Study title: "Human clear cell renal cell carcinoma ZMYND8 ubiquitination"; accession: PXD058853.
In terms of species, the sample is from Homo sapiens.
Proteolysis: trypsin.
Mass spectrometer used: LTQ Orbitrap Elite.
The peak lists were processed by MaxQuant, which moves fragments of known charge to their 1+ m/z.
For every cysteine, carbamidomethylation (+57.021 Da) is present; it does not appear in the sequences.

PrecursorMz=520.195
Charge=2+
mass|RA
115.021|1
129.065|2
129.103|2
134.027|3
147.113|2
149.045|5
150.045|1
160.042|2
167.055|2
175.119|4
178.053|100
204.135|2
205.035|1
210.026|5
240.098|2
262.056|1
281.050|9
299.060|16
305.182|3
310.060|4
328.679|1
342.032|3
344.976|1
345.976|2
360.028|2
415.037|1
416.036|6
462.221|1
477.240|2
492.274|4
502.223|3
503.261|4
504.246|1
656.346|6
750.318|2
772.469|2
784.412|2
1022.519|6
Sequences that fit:
1) ECCQAEDK	more likely than not, 65%
Observed mass: 1038.375 Da
Identified fragments: 129.103 -> y1-H2O, 147.113 -> y1, 750.318 -> y6, 462.221 -> y4